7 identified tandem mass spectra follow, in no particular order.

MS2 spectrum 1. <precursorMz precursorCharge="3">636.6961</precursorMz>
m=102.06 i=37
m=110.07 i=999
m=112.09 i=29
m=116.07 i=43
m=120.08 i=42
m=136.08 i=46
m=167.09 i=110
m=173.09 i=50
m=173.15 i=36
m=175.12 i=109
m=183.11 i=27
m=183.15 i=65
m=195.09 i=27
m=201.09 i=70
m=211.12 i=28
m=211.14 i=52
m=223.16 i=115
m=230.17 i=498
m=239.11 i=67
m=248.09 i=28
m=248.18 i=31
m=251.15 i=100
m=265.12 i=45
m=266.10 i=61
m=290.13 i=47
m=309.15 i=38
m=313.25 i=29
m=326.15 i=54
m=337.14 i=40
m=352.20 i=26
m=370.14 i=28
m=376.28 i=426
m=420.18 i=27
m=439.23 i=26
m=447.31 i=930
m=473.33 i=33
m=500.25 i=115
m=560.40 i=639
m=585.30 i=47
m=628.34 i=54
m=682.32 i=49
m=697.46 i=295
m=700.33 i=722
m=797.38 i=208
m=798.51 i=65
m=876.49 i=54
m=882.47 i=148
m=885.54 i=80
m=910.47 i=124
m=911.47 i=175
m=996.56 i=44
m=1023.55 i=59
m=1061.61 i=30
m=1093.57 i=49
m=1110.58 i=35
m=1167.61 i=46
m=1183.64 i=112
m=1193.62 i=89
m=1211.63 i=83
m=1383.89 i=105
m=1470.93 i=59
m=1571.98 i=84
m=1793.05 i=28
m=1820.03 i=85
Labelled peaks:
* 376.28 = y1
* 447.31 = y2
* 560.40 = y3
* 697.46 = y4
* 798.51 = y5
* 885.54 = y6
* 201.09 = b2
* 585.30 = b5
* 700.33 = b6
* 797.38 = b7
* 910.47 = b8
* 1023.55 = b9
* 1110.58 = b10
* 1211.63 = b11
* 1820.03 = y14-NH3
* 682.32 = b6-H2O
* 1193.62 = b11-H2O
* 173.09 = a2
* 882.47 = a8
* 1183.64 = a11
* 183.15 = internal PI-CO
* 211.12 = internal TH-CO
* 211.14 = internal PI
* 223.16 = internal HL-CO
* 239.11 = internal TH
* 251.15 = internal HL
* 326.15 = internal STH
* 352.20 = internal THL
* 439.23 = internal ISTH
* 500.25 = internal LRDD
* 102.06 = immonium E
* 110.07 = immonium H
* 112.09 = immonium R-NH3
* 230.17 = cleaved tag
Assignment: AELRDDPIISTHLAK[TMT6plex]
Probability correct: 99%
Modified residues: a TMT 6/10/11-plex tag on K15; Precursor error: -0.8 ppm; Explained intensity: 81%; Taxon: Homo sapiens; Residues the ladder does not order: A1-E2, L3-D5

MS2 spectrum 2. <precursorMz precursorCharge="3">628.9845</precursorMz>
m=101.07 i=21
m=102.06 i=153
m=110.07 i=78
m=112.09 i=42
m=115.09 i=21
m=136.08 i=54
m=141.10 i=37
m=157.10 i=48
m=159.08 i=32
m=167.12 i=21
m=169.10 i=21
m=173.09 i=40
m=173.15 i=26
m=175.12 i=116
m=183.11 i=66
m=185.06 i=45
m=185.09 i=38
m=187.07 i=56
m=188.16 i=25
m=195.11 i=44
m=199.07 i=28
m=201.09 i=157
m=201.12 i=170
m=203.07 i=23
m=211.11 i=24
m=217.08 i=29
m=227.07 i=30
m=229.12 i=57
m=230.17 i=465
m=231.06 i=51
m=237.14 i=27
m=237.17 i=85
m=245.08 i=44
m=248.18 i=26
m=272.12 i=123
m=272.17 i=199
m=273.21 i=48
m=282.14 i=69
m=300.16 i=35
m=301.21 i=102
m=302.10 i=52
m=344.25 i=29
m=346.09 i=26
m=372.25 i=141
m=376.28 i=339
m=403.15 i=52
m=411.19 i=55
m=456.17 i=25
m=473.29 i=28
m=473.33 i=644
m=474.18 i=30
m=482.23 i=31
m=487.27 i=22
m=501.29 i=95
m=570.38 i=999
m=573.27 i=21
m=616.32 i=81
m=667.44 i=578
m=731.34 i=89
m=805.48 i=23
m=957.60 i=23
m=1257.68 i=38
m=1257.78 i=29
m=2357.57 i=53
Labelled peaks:
* 376.28 = y1
* 473.33 = y2
* 237.17 = y2^2
* 570.38 = y3
* 667.44 = y4
* 229.12 = b2
* 300.16 = b3
* 211.11 = b2-H2O
* 282.14 = b3-H2O
* 411.19 = b4-H2O
* 482.23 = b5-H2O
* 102.06 = a1
* 201.12 = a2
* 157.10 = internal SP-CO
* 159.08 = internal TG
* 167.12 = internal PP-CO
* 173.09 = internal AT
* 185.09 = internal SP
* 187.07 = internal GE
* 195.11 = internal PP
* 201.09 = internal AE
* 217.08 = internal ED-CO
* 227.07 = internal ED-H2O
* 245.08 = internal ED
* 272.12 = internal AEA
* 302.10 = internal GED
* 403.15 = internal TGED
* 230.17 = cleaved tag
Assignment: EVAEAATGEDASSPPPK[TMT6plex]
Probability correct: 90%
Modified residues: a TMT 6/10/11-plex tag on K17; Precursor error: +0.1 ppm; Explained intensity: 71%; Taxon: Homo sapiens; Residues the ladder does not order: E1-V2, E4-S13

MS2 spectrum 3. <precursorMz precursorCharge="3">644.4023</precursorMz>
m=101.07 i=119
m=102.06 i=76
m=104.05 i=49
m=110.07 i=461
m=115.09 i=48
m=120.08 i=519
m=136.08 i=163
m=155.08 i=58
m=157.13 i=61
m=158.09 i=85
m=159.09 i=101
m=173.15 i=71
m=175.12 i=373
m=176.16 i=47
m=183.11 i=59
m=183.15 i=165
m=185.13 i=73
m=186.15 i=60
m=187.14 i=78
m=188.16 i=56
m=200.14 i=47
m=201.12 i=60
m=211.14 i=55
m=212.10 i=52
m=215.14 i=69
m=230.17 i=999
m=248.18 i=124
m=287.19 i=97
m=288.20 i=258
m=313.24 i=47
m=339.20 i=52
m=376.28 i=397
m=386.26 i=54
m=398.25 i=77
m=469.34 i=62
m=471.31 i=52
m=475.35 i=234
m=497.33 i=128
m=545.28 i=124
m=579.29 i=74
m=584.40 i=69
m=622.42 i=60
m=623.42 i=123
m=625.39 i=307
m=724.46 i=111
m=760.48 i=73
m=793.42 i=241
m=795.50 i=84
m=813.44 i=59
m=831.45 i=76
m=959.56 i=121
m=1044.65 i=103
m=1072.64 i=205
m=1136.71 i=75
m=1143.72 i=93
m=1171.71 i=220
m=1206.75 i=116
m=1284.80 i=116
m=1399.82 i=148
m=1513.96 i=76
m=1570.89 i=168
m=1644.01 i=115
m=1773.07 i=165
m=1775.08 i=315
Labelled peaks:
* 175.12 = y1
* 288.20 = y2
* 1206.75 = y8
* 1644.01 = y12
* 287.19 = b1
* 497.33 = b3
* 625.39 = b4
* 724.46 = b5
* 795.50 = b6
* 1513.96 = b10
* 158.09 = y1-NH3
* 469.34 = a3
* 339.20 = internal PLQ
* 101.07 = immonium Q
* 102.06 = immonium E
* 120.08 = immonium F
* 230.17 = cleaved tag
Assignment: [TMT6plex]-GPLQVAFTIK[TMT6plex]ELR at M+1
Probability correct: 99%
Modified residues: a TMT 6/10/11-plex tag on the N-terminus and a TMT 6/10/11-plex tag on K10; Explained intensity: 40%; Taxon: Homo sapiens; Residues the ladder does not order: P2-L3, F7-K10

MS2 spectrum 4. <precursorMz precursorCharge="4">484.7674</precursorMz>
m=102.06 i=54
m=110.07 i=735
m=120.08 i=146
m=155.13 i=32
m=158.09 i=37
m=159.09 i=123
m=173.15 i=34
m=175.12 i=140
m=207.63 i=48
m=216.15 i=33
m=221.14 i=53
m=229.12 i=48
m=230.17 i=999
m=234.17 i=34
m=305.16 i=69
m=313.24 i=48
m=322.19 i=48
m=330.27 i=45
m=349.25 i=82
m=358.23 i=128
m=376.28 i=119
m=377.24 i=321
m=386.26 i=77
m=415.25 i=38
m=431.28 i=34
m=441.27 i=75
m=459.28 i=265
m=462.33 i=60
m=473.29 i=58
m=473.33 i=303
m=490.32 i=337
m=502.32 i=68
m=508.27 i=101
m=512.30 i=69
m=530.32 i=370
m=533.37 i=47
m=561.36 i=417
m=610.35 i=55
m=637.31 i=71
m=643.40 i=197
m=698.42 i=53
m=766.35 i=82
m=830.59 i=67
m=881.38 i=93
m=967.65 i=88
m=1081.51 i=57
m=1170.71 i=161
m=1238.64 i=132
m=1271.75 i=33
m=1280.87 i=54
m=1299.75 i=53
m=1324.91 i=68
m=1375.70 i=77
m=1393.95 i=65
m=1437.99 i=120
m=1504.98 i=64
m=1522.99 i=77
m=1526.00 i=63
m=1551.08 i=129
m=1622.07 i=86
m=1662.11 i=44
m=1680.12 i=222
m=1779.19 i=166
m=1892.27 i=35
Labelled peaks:
* 175.12 = y1
* 322.19 = y2
* 508.27 = y3
* 637.31 = y4
* 766.35 = y5
* 881.38 = y6
* 1238.64 = y7
* 1375.70 = y8
* 377.24 = b1
* 490.32 = b2
* 561.36 = b3
* 698.42 = b4
* 1170.71 = b6
* 1299.75 = b7
* 158.09 = y1-NH3
* 305.16 = y2-NH3
* 349.25 = a1
* 462.33 = a2
* 533.37 = a3
* 1271.75 = a7
* 473.29 = internal K[TMT6plex]D
* 610.35 = internal HK[TMT6plex]D
* 102.06 = immonium E
* 110.07 = immonium H
* 120.08 = immonium F
* 159.09 = immonium W
* 230.17 = cleaved tag
Assignment: [TMT6plex]-FLAHK[TMT6plex]DEEWFR
Probability correct: 99%
Modified residues: a TMT 6/10/11-plex tag on the N-terminus and a TMT 6/10/11-plex tag on K5; Precursor error: -0.2 ppm; Explained intensity: 57%; Taxon: Homo sapiens; Residues the ladder does not order: none

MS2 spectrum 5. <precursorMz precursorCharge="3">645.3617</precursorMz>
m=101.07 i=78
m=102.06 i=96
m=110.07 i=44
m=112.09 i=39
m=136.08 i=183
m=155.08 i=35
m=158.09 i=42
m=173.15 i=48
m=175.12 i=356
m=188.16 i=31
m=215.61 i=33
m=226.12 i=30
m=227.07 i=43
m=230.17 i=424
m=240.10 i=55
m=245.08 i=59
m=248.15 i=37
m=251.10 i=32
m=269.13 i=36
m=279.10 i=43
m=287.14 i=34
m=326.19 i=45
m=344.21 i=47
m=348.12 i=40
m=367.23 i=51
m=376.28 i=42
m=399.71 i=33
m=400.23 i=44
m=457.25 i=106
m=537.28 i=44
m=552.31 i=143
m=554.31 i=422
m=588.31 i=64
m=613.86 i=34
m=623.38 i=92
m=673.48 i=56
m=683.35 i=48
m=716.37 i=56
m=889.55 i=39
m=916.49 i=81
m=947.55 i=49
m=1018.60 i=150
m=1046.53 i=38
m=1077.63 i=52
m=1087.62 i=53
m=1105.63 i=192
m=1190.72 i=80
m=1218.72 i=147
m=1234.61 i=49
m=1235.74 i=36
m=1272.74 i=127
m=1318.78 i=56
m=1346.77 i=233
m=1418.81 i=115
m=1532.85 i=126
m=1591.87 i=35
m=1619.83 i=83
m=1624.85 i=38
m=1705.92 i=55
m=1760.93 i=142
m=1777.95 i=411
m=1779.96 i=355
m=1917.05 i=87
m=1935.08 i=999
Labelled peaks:
* 175.12 = y1
* 588.31 = y5
* 716.37 = y6
* 916.49 = y8
* 344.21 = b1
* 889.55 = b4
* 1018.60 = b5
* 1105.63 = b6
* 1218.72 = b7
* 1346.77 = b8
* 158.09 = y1-NH3
* 287.14 = y2-NH3
* 1087.62 = b6-H2O
* 673.48 = a2
* 1077.63 = a6
* 1190.72 = a7
* 1318.78 = a8
* 101.07 = immonium Q
* 102.06 = immonium E
* 112.09 = immonium R-NH3
* 230.17 = cleaved tag
Assignment: [TMT6plex]-NK[TMT6plex]STESLQANVQ[Deamidated]R
Probability correct: 90%
Also possible: [TMT6plex]-NK[TMT6plex]STESLQAN[Deamidated]VQR, probability 5%
The site of the modification is ambiguous.
Modified residues: a TMT 6/10/11-plex tag on the N-terminus, a TMT 6/10/11-plex tag on K2 and deamidation on Q12; Precursor error: -0.1 ppm; Explained intensity: 34%; Taxon: Homo sapiens; Residues the ladder does not order: K2-T4, A9-Q12

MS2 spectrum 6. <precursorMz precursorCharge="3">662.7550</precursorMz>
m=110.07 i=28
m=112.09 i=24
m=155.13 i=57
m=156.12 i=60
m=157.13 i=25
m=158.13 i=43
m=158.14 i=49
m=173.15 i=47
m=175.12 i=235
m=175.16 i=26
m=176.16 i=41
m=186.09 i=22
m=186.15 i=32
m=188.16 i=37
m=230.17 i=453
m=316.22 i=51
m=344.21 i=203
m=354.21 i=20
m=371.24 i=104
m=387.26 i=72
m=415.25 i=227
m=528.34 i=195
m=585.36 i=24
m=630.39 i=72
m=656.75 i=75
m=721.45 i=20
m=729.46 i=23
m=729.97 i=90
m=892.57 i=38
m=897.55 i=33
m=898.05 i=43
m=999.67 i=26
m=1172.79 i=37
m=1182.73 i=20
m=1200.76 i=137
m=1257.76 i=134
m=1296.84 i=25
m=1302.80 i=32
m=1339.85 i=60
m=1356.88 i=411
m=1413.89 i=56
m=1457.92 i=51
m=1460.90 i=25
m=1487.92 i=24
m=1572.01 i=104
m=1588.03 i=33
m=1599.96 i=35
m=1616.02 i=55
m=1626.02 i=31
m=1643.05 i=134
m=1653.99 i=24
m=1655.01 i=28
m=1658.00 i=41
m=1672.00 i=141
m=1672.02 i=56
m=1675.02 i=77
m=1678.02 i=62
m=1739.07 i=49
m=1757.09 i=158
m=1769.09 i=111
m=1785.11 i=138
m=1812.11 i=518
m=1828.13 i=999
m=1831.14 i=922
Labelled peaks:
* 175.12 = y1
* 371.24 = y3
* 1172.79 = y6
* 1356.88 = y8
* 1457.92 = y9
* 729.46 = y9^2
* 344.21 = b1
* 415.25 = b2
* 528.34 = b3
* 1257.76 = b8
* 354.21 = y3-NH3
* 1339.85 = y8-NH3
* 316.22 = a1
* 387.26 = a2
* 656.75 = precursor-NH3^3
* 112.09 = immonium R-NH3
* 230.17 = cleaved tag
* 729.97 = y9^2 13C
Assignment: [TMT6plex]-NALTPSSK[TMT6plex]K[TMT6plex]PVR at M+1
Probability correct: 99%
Modified residues: a TMT 6/10/11-plex tag on the N-terminus, a TMT 6/10/11-plex tag on K8 and a TMT 6/10/11-plex tag on K9; Explained intensity: 34%; Taxon: Homo sapiens; Residues the ladder does not order: P5-S6, S7-K8, P10-V11

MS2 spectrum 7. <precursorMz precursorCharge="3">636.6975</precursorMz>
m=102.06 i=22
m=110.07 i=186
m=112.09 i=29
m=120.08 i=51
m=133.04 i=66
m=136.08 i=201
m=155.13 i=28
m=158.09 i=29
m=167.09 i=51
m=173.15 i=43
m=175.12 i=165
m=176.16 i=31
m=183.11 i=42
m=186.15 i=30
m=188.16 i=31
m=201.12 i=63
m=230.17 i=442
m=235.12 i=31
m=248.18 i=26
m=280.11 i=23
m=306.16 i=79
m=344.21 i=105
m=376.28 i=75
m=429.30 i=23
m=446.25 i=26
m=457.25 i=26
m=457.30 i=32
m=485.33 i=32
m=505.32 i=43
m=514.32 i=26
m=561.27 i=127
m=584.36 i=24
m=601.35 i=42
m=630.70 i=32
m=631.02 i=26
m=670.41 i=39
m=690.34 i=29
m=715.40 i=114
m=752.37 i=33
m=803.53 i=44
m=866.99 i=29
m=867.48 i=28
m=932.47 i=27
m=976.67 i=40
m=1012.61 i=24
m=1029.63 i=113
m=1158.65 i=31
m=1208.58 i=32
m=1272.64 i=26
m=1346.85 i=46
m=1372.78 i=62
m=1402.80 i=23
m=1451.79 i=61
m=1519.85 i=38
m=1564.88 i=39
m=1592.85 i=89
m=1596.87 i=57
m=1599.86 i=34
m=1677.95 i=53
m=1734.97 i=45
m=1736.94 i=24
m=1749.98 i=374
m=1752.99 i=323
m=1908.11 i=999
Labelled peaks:
* 175.12 = y1
* 803.53 = y5
* 1029.63 = y7
* 344.21 = b1
* 457.30 = b2
* 514.32 = b3
* 601.35 = b4
* 715.40 = b5
* 866.99 = b12^2
* 158.09 = y1-NH3
* 1012.61 = y7-NH3
* 429.30 = a2
* 102.06 = immonium E
* 112.09 = immonium R-NH3
* 136.08 = immonium Y
* 230.17 = cleaved tag
Assignment: [TMT6plex]-NIGSNYPEK[TMT6plex]LSAR at M+1
Probability correct: 99%
Modified residues: a TMT 6/10/11-plex tag on the N-terminus and a TMT 6/10/11-plex tag on K9; Explained intensity: 28%; Taxon: Homo sapiens; Residues the ladder does not order: P7-E8, K9-A12

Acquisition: Sample species: Homo sapiens. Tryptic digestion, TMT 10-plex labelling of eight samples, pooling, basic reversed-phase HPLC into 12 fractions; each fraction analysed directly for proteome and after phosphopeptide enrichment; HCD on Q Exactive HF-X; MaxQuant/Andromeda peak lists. Digestion protease: trypsin. Instrument for these spectra: Q Exactive HF-X. Fragments with a clear isotope pattern were recalculated as singly charged ions.